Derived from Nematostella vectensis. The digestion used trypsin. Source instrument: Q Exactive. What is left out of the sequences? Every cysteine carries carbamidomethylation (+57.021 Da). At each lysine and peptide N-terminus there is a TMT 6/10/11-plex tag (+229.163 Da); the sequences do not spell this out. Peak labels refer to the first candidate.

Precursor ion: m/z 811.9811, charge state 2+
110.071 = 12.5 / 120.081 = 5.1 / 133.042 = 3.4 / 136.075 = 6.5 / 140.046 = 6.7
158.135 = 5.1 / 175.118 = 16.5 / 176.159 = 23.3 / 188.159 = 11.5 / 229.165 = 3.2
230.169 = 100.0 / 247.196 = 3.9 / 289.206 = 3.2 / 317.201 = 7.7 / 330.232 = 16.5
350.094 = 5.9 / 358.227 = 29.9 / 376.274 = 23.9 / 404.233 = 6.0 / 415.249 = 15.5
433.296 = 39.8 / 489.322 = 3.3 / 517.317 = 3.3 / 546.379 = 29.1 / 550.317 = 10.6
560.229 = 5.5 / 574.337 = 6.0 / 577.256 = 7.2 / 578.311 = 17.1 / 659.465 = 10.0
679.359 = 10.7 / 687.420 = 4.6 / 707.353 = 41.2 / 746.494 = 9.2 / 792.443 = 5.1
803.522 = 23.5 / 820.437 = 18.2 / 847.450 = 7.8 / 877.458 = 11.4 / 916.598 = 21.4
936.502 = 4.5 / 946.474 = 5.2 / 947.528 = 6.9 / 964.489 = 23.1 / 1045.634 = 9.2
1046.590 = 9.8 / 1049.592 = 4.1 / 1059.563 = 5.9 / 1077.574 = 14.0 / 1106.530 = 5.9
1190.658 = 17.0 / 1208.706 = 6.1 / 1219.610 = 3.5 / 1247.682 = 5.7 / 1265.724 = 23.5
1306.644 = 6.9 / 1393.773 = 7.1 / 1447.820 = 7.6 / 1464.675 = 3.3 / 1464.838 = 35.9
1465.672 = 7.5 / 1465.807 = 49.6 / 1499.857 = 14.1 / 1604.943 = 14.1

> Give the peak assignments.
136.075 -> Y immonium | 230.169 -> intact tag | 330.232 -> a1 | 358.227 -> b1 | 376.274 -> y1 | 415.249 -> b2 | 433.296 -> y2 | 546.379 -> y3 | 550.317 -> a3 | 578.311 -> b3 | 659.465 -> y4 | 679.359 -> a4 | 707.353 -> b4 | 746.494 -> y5 | 792.443 -> a5 | 803.522 -> y6 | 820.437 -> b5 | 877.458 -> b6 | 916.598 -> y7 | 946.474 -> b7-H2O | 964.489 -> b7 | 1045.634 -> y8 | 1059.563 -> b8-H2O | 1077.574 -> b8 | 1190.658 -> b9 | 1208.706 -> y9 | 1247.682 -> b10 | 1265.724 -> y10

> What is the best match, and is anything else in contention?
QGYELGSILGK
How sure: 0.99

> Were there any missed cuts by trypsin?
No, none.

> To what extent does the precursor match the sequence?
Calculation gives m/z 811.9795, hence an error of +1.9 ppm.

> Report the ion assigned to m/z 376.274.
The m/z 376.274 peak is y1, meaning the last residue (K), charge 1+.

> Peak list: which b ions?
b1, b2, b3, b4, b5, b6, b7, b8, b9 and b10.